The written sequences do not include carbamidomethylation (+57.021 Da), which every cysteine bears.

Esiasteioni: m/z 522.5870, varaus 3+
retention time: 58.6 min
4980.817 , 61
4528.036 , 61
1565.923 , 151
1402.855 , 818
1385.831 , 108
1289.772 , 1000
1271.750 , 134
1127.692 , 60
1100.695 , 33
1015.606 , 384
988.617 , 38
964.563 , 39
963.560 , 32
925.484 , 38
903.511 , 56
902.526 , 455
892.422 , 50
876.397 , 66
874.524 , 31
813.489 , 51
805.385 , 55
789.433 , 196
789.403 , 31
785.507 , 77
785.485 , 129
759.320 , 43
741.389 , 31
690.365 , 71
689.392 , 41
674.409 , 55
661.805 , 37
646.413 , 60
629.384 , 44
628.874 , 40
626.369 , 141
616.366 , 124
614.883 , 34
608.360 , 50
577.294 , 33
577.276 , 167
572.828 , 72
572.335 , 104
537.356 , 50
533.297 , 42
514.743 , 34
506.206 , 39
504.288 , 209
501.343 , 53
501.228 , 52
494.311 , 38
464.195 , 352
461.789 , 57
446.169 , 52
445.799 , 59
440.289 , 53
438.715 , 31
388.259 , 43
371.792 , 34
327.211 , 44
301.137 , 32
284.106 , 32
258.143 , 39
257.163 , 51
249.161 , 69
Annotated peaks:
504.288 y4
690.365 y5
805.385 y6
892.422 y7
464.195 b3
577.276 b4
876.397 b7
661.805 b10 2+
440.289 y4-CH4SO
626.369 y5-CH4SO
925.484 y8-CH4SO
ID: YYHIPSDWLM[Oxidation]PK [0.90]
PTMs: oxidation on M10
Theoretical neutral mass: 1564.7384 Da
Precursor mass error: +0.5 ppm
Explained intensity: 18%
Bonds covered: 7 of 11
Residues the ladder does not order: Y1-H3, L9-M10, P11-K12

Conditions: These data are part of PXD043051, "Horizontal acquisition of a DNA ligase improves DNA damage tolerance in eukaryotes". In terms of species, the sample is from Adineta vaga. Sample details: material: whole animal soluble protein extract. The digest was prepared with trypsin. These spectra were measured on timsTOF Pro.